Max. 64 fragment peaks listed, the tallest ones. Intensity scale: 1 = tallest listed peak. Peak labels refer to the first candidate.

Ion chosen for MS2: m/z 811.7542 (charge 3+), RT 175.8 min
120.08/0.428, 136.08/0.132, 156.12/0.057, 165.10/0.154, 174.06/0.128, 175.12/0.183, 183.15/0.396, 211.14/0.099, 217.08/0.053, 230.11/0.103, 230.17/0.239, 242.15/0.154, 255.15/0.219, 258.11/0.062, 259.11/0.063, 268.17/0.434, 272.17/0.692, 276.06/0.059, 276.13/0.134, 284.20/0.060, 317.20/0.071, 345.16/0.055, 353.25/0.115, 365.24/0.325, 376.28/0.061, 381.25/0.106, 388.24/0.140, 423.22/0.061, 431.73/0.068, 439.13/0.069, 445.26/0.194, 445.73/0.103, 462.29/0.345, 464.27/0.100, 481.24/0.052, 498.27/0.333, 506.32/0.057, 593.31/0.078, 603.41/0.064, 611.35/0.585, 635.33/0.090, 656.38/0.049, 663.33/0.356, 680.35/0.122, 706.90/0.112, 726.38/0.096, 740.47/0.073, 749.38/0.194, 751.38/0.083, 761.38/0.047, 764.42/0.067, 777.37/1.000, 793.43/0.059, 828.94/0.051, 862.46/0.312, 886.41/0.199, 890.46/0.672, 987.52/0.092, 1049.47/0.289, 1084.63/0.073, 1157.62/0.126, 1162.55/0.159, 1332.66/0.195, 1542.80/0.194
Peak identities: no assignments
Possible sequences: none found

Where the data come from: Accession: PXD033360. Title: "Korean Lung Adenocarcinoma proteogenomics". Organism of origin: Homo sapiens. Conditions of this sample: material: lung tissue; clinical group: never-smoker lung adenocarcinoma without EGFR or ALK alteration; extract: tryptic peptides, high-pH reversed-phase fraction, global proteome; fraction: 15. Proteolysis was carried out with trypsin. The measurements used Q Exactive as the mass spectrometer and HCD for fragmentation.